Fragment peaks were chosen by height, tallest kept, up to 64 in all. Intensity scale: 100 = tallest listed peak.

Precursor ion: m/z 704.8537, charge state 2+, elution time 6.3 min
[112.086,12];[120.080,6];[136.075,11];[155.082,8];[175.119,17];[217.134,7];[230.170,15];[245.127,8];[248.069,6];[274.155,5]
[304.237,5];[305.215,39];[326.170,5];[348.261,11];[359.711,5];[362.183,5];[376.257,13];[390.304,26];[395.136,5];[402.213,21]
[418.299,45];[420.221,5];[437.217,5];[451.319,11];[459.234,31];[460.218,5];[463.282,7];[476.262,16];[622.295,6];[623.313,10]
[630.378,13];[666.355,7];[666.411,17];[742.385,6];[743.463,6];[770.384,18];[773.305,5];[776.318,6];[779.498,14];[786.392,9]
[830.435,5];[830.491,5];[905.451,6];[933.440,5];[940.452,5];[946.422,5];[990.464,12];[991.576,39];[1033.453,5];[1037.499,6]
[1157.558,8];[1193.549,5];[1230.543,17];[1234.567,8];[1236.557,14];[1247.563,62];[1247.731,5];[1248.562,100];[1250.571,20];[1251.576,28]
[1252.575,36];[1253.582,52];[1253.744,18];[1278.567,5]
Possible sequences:
  (tmtpro)-ASC(cam)FYGPFR - very strong
Modifications: a TMTpro tag on the N-terminus and carbamidomethylation on C3
Matched intensity: 27%
Cleavages seen: 7 of 8
Protein match: Delta-aminolevulinic acid dehydratase (ALAD, P13716)
Location: 201-209
Species: Homo sapiens
Observed mass: 1407.693 Da
Annotation: 112.086 imm(R-NH3), 120.080 imm(F), 136.075 imm(Y), 175.119 y1, 305.215 intact tag, 348.261 a1, 395.136 internal SC(cam)F, 402.213 y3-NH3, 459.234 y4-NH3, 463.282 b2, 476.262 y4, 622.295 y5-NH3, 623.313 b3, 742.385 a4, 770.384 b4, 786.392 y6, 905.451 a5, 933.440 b5, 946.422 y7, 990.464 b6, 1033.453 y8

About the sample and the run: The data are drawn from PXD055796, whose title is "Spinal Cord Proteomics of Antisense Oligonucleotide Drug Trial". The sample was sourced from Homo sapiens. Experimental condition: run type: fraction series; material: spinal cord tissue; extract: high-pH reversed-phase peptide fraction; fraction: 06. Proteolysis: trypsin. Setup: Orbitrap Astral, HCD.